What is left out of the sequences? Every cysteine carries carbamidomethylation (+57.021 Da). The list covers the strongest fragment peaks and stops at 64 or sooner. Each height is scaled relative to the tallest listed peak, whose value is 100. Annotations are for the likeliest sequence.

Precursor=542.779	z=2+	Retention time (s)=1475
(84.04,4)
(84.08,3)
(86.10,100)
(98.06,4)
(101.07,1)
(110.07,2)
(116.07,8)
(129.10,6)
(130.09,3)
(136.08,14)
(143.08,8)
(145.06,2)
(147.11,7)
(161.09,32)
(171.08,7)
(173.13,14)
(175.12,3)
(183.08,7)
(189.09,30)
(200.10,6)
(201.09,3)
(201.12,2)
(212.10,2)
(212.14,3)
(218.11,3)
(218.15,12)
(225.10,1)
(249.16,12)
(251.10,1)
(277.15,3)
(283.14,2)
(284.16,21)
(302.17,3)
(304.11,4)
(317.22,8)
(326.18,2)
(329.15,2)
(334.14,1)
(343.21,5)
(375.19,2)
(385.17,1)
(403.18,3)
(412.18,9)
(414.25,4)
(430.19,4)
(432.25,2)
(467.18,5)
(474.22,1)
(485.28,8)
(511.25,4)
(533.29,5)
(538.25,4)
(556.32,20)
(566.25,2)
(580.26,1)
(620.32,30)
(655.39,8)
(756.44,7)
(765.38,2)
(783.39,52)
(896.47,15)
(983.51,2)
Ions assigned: imm. K-NH3 (84.08), imm. L/I (86.10), y1-H2O (129.10), y1-NH3 (130.09), imm. Y (136.08), y1 (147.11), a2 (161.09), b2-H2O (171.08), b2 (189.09), y2-NH3 (201.12), y2 (218.15), IY-CO internal (249.16), YS internal (251.10), IY internal (277.15), b3-H2O (284.16), b3 (302.17), STD internal (304.11), y3 (317.22), STDV internal (403.18), y4 (432.25), YSTD internal (467.18), y5 (533.29), y6 (620.32), y7-H2O (765.38), y7 (783.39), y8 (896.47), y9 (983.51)
Interpretation: TSIYSTDVAK (prob. 0.99)
Mods: none
Calculated monoisotopic mass: 1083.5448 Da
Explained intensity: 71%
Bonds covered: 9 of 9
Observed mass: 1083.543 Da
Residues whose order the peaks leave open: none

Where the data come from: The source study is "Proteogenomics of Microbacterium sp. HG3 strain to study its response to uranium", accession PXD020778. Organism(s): Microbacterium sp. Conditions of this sample: strain: HG3. The digesting enzyme was trypsin. Spectra from Q Exactive HF.